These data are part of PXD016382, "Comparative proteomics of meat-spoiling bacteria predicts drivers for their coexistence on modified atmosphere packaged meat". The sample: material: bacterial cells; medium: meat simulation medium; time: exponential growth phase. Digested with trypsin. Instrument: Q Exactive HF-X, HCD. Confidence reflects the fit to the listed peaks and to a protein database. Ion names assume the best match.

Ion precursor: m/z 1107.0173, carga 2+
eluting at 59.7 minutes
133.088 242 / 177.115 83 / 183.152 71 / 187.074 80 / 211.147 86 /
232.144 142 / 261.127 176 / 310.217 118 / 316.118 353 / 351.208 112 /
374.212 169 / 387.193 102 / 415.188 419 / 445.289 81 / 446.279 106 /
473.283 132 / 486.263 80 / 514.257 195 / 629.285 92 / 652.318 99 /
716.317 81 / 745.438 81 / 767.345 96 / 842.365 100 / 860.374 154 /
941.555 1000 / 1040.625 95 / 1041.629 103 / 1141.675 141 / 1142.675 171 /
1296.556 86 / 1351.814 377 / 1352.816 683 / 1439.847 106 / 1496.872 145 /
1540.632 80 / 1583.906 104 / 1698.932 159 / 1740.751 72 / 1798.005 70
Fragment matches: b2 = 261.127, y3 = 351.208, b3 = 374.212, a4 = 445.289, b4 = 473.283, y5 = 652.318, y6 = 767.345, y11 = 1296.556, y13 = 1540.632, y15 = 1740.751
Proposed peptide: YPIVSIEDGLDEN[Deamidated]DWDGFK (prob. 85%); else another sequence or form (prob. 15%)
Calculated monoisotopic mass: 2211.9848 Da; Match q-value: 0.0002; Protein: Enolase (eno, A0A1D2K5L8); Location: 282-300; Measured neutral mass: 2212.020 Da; Residues the ladder does not order: Y1-P2, S5-I6, E7-D8, G9-N13, W15-D16, G17-K19